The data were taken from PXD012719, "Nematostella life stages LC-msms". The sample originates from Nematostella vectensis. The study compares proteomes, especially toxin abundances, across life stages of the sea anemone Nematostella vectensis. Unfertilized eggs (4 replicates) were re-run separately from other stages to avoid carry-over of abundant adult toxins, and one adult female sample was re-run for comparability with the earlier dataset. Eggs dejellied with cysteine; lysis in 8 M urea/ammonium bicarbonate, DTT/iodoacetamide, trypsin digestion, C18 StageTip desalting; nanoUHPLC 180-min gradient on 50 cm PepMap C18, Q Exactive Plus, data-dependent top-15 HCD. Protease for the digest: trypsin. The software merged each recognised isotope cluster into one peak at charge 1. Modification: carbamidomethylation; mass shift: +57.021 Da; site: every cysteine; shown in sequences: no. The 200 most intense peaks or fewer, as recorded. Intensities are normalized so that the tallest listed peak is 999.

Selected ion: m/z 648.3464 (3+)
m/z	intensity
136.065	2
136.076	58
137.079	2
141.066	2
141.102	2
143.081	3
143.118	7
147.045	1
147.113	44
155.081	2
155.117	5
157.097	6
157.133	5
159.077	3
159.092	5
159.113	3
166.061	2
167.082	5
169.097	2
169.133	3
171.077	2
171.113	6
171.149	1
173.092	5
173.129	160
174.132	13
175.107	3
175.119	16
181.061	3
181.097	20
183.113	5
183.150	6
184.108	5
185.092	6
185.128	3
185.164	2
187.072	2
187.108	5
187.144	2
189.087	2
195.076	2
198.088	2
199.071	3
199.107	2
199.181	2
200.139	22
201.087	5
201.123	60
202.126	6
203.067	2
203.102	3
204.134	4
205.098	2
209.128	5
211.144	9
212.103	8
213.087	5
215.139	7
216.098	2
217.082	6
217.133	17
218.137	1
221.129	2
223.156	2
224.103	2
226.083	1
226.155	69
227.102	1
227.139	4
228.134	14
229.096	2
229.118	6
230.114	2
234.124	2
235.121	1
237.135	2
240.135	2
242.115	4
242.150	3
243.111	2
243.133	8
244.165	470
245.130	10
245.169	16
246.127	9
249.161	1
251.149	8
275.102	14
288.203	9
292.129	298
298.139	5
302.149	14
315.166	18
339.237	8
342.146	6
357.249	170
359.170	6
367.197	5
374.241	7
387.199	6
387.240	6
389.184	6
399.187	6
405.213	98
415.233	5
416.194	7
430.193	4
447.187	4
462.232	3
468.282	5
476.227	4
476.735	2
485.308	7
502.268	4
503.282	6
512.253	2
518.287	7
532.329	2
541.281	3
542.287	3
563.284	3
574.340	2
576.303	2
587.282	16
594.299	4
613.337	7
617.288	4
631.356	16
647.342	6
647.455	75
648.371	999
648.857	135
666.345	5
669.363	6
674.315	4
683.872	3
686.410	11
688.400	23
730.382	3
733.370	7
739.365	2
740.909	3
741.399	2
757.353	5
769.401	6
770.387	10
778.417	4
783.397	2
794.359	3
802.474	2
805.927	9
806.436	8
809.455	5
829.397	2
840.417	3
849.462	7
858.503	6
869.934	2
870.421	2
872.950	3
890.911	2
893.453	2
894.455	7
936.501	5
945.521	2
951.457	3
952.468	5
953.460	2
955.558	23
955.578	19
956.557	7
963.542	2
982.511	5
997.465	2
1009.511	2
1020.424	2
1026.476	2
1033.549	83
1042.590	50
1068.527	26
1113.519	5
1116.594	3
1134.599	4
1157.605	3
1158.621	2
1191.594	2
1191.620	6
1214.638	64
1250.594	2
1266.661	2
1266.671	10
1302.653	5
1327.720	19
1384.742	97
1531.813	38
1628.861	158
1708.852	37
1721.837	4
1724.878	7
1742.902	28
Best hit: SINPFGLGDSPGLGKENLK
Est. probability: 99%
PTMs: none | Formula: C86H139N23O28 | Intensity explained: 22% | Bond coverage: 14 of 18 | Protein: Zinc finger ZPR1-type domain-containing protein (NEMVEDRAFT_v1g186301, A7S6J5) | Position in protein: 350-368 | Protein's organism: Nematostella vectensis | Stretches of unproven order: S1-I2, G12-L13, G14-K15, N17-L18
Ion assignments: 147.113: y1 +K; 374.241: y3 +NL; 503.282: y4 +E; 688.400: y6 +GK; 858.503: y8 +GL; 955.558: y9 +P; 1042.590: y10 +S; 1157.605: y11 +D; 1214.638: y12 +G; 1327.720: y13 +L; 1384.742: y14 +G; 1531.813: y15 +F; 1628.861: y16 +P; 1742.902: y17 +N; 201.123: b2 +SI; 315.166: b3 +N; 683.872: y14-H2O^2+; 805.927: y16-H2O^2+; 183.113: b2-H2O; 298.139: b3-NH3; 541.281: b5-H2O; 173.129: a2; 224.103: SPG-H2O internal; 228.134: GLG internal; 242.115: SPG internal; 302.149: PFG internal; 359.170: NPF internal; 415.233: PFGL internal; 416.194: NPFG internal; 587.282: PFGLGD internal; 174.132: a2 iso1; 202.126: b2 iso1; 806.436: y16-H2O^2+ iso1; 956.557: y9 iso1